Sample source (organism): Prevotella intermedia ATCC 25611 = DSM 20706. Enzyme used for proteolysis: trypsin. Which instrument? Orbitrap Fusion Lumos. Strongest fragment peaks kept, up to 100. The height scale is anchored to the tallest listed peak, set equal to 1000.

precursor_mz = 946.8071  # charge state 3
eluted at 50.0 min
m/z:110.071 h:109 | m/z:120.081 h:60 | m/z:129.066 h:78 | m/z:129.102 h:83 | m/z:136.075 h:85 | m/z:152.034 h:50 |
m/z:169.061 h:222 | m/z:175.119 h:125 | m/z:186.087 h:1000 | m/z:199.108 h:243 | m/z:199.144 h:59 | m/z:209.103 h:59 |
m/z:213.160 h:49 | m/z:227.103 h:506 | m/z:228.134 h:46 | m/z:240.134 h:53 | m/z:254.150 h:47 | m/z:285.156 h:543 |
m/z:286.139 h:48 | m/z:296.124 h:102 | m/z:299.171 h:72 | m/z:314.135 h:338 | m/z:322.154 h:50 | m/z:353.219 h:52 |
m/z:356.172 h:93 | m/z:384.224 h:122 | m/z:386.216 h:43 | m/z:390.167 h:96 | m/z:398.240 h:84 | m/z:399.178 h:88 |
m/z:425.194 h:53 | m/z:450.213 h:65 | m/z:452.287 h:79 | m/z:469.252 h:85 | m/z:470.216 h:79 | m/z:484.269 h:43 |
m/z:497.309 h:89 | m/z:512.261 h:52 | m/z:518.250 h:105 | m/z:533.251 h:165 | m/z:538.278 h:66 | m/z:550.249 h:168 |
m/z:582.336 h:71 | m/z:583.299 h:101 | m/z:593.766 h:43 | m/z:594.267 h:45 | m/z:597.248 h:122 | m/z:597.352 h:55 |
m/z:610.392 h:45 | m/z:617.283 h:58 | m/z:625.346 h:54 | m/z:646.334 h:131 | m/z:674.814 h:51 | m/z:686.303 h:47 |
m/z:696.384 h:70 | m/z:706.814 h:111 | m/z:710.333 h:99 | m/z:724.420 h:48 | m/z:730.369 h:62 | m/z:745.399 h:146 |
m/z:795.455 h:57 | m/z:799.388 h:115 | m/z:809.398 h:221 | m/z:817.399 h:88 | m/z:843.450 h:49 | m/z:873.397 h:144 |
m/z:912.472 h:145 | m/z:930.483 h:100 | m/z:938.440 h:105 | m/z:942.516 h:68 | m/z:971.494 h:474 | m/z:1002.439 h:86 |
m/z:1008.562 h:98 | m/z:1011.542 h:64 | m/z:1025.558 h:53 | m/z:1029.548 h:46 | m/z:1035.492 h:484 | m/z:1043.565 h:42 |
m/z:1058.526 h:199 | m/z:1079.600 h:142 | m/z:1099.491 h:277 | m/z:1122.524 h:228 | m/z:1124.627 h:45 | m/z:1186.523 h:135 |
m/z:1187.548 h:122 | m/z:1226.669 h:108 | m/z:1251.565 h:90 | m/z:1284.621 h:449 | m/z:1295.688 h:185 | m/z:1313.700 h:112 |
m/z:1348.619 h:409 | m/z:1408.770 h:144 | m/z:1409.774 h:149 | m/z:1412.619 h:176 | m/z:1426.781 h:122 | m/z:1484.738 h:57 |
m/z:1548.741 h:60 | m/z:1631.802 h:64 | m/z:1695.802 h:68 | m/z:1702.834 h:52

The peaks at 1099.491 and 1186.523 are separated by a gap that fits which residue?
Gap of 87.032 observed, consistent with residue mass 87.032 for serine (S).

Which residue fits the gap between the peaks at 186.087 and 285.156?
The step is 99.069; valine (V) has residue mass 99.068 and matches it.

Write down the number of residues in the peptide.
Its length is 24 residues.

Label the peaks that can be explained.
- 175.119: y1+
- 322.154: y2+
- 450.213: y3+
- 597.248: y4+
- 710.333: y5+
- 873.397: y6+
- 1002.439: y7+
- 1099.491: y8+
- 550.249: y8++
- 1186.523: y9+
- 593.766: y9++
- 1412.619: y11+
- 706.814: y11++
- 186.087: b2+
- 285.156: b3+
- 384.224: b4+
- 497.309: b5+
- 610.392: b6+
- 1008.562: b9+
- 1079.600: b10+
- 1226.669: b11+
- 1313.700: b12+
- 1426.781: b13+
- 386.216: y3-CH4SO+
- 533.251: y4-CH4SO+
- 646.334: y5-CH4SO+
- 809.398: y6-CH4SO+
- 938.440: y7-CH4SO+
- 1035.492: y8-CH4SO+
- 518.250: y8-CH4SO++
- 1122.524: y9-CH4SO+
- 1251.565: y10-CH4SO+
- 1348.619: y11-CH4SO+
- 674.814: y11-CH4SO++
- 1548.741: y13-CH4SO+
- 1695.802: y14-CH4SO+
- 169.061: b2-NH3+
- 1295.688: b12-H2O+
- 1408.770: b13-H2O+
- 296.124: int PES-H2O
- 314.135: int PES
- 356.172: int FHA
- 390.167: int PEY
- 399.178: int NFH
- 470.216: int NFHA
- 512.261: int LNFH
- 110.071: immonium H
- 120.081: immonium F
- 136.075: immonium Y
- 594.267: y9++ M+1
- 1409.774: b13-H2O+ M+1

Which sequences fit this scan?
GQVVLLNFHAFSLPESPEYIM[+15.9949]QM[+15.9949]R - very strong

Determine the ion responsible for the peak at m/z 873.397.
Ion: y6+. m/z: 873.397. Corresponds to the last 6 residues (YIMQMR), charge 1+.

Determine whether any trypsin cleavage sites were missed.
None present.